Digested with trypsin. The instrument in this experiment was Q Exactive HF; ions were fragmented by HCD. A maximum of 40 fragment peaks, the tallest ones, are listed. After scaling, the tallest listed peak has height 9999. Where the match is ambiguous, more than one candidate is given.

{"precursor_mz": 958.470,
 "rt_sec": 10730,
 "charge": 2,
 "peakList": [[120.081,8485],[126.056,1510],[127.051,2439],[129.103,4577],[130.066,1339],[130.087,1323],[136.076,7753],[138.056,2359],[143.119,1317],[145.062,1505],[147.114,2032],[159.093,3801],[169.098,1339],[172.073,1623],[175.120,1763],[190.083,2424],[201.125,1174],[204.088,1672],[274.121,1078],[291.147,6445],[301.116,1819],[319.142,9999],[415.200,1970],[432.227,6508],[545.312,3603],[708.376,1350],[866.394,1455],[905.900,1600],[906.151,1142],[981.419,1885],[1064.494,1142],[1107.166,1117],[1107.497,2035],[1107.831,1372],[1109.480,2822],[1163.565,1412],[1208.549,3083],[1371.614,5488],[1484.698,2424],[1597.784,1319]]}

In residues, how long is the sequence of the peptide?
15 residues long.

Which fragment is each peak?
y1	147.114
y7	866.394
y8	981.419
y9	1109.480
y10	1208.549
y11	1371.614
y12	1484.698
y13	1597.784
b1	172.073
b2	319.142
b3	432.227
b4	545.312
b5	708.376
y1-H2O	129.103
y1-NH3	130.087
y2-NH3	201.125
b3-NH3	415.200
a2	291.147
imm. F	120.081
imm. Y	136.076

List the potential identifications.
[Carbamidomethyl]-NFLIYVQDFQEEDAK
Estimated confidence: 0.85
Competing matches: other - 0.15